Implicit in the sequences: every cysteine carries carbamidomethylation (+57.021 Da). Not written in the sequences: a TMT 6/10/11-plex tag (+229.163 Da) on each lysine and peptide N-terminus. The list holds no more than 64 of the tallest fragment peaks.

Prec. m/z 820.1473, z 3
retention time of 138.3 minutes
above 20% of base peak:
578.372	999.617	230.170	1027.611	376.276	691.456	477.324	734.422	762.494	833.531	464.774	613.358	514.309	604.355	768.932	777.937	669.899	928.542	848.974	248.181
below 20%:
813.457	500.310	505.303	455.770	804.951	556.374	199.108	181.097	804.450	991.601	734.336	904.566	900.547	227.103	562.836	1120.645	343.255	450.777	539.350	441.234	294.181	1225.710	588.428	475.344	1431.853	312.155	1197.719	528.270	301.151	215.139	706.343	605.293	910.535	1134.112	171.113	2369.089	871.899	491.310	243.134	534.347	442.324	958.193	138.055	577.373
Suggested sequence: RGIPSTSVPTLESAAAITTK (very strong)
Molecular formula: C102[13C]8H190N26[15N]2O34
Precursor mass error: -0.3 ppm
Bond coverage: 14 of 19
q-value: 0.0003
Residues whose order the peaks leave open: R1-I3, P4-S7
Peaks accounted for:
m/z 376.276: y(1)
m/z 477.324: y(2)
m/z 578.372: y(3)
m/z 691.456: y(4)
m/z 762.494: y(5)
m/z 833.531: y(6)
m/z 904.566: y(7)
m/z 991.601: y(8)
m/z 1120.645: y(9)
m/z 556.374: b(3)
m/z 928.542: b(7)
m/z 464.774: b(7)^2+
m/z 1027.611: b(8)
m/z 514.309: b(8)^2+
m/z 562.836: b(9)^2+
m/z 1225.710: b(10)
m/z 613.358: b(10)^2+
m/z 669.899: b(11)^2+
m/z 734.422: b(12)^2+
m/z 777.937: b(13)^2+
m/z 813.457: b(14)^2+
m/z 848.974: b(15)^2+
m/z 539.350: b(3)-NH3
m/z 910.535: b(7)-H2O
m/z 455.770: b(7)-H2O^2+
m/z 505.303: b(8)-H2O^2+
m/z 604.355: b(10)-H2O^2+
m/z 768.932: b(13)-H2O^2+
m/z 804.450: b(14)-H2O^2+
m/z 804.951: b(14)-NH3^2+
m/z 900.547: a(7)
m/z 999.617: a(8)
m/z 1197.719: a(10)
m/z 171.113: int GI
m/z 181.097: int PT-H2O
m/z 199.108: int PT
m/z 215.139: int TL
m/z 243.134: int LE
m/z 301.151: int SAAA
m/z 441.234: int PTLE
m/z 528.270: int PTLES
m/z 230.170: cleaved tag

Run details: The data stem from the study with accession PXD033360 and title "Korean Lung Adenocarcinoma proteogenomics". This one is from Homo sapiens. Experimental condition: material: lung tissue; clinical group: never-smoker lung adenocarcinoma without EGFR or ALK alteration; extract: tryptic peptides, high-pH reversed-phase fraction, global proteome; fraction: 6. Protease used: trypsin. The peptide ions were fragmented by HCD; the mass spectrometer was Q Exactive.